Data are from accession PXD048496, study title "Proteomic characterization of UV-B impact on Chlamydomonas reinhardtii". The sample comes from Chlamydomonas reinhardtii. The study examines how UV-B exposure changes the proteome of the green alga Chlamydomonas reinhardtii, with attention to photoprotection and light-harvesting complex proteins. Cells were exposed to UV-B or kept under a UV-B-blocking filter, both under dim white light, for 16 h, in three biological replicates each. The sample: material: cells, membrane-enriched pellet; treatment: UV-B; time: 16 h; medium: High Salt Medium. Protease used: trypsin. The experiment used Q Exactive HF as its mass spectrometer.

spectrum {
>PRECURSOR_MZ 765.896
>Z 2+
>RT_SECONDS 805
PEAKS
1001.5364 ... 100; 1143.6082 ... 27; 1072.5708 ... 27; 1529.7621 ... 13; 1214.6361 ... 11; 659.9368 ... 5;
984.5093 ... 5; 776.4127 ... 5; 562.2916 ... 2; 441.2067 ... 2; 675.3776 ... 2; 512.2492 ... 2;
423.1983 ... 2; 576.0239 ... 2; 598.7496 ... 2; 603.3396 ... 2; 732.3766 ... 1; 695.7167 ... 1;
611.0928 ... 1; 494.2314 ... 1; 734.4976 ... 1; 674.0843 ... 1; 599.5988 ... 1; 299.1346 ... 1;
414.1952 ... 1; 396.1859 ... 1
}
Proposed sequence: GSTAAAAPQTLTASGAR
How sure: 90%
Molecular formula: C62H107N21O24
Monoisotopic mass: 1529.7798 Da
Share of listed intensity explained: 84%
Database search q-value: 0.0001
Neutral mass: 1529.777 Da
Order not fixed by the main ion series: G1-A4, P8-Q9, T12-R17
Assigned peaks: [(299.1346, "b4-H2O"), (441.2067, "b6-H2O"), (512.2492, "b7-H2O"), (562.2916, "y6"), (675.3776, "y7"), (776.4127, "y8"), (984.5093, "y10-NH3"), (1001.5364, "y10"), (1072.5708, "y11"), (1143.6082, "y12"), (1214.6361, "y13")]